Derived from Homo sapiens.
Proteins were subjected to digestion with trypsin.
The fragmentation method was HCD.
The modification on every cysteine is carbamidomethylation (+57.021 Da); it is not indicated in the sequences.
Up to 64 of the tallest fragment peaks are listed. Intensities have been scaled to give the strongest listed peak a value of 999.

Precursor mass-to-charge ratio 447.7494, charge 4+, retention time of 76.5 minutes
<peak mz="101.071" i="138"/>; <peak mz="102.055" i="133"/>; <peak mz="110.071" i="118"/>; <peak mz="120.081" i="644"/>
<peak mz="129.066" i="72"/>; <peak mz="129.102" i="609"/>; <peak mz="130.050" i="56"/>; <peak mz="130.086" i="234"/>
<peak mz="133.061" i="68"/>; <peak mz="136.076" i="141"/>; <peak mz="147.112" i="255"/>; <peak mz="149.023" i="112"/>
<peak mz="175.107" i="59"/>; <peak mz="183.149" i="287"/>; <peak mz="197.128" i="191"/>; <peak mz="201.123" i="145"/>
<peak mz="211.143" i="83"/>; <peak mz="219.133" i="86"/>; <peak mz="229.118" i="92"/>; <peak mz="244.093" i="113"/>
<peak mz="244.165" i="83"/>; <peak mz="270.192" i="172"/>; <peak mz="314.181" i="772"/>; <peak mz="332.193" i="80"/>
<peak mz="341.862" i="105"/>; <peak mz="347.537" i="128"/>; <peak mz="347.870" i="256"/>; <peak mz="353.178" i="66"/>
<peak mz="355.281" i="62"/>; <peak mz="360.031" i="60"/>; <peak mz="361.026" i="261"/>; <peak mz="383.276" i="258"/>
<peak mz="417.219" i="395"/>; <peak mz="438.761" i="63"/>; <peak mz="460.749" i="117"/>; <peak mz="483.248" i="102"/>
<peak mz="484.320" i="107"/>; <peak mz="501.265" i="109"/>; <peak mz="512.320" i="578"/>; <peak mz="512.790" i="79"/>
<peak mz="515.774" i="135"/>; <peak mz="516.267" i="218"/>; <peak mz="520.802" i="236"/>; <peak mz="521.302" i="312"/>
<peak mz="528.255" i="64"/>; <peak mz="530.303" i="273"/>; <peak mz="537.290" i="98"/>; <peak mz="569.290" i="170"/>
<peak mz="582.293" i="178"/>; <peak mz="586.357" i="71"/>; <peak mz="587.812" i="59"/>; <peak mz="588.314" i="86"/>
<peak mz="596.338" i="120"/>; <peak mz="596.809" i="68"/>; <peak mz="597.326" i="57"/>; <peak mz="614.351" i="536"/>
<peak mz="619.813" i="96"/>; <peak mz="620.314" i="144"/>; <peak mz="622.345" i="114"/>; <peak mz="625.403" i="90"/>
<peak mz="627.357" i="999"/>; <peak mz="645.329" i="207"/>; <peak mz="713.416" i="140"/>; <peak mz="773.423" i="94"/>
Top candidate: RILELDQFKGQQGQK - high, 99%
Chemical formula: C78H130N24O24
Precursor mass error: -0.3 ppm
Cleavages seen: 10 of 14
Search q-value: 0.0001
Source protein: X-ray repair cross-complementing protein 6 (XRCC6, P12956)
Residues: 115-129
Species: Homo sapiens
Ions assigned: 101.07: Q immonium, 102.06: E immonium, 120.08: F immonium, 129.10: y1-18, 130.09: y1-17, 147.11: y1, 270.19: b2, 314.18: y3-18, 332.19: y3, 355.28: a3, 383.28: b3, 460.75: y8^2, 484.32: a4, 512.32: b4, 516.27: y9-17^2, 582.29: y10^2, 588.31: y5, 625.40: b5, 645.33: y6, 773.42: y7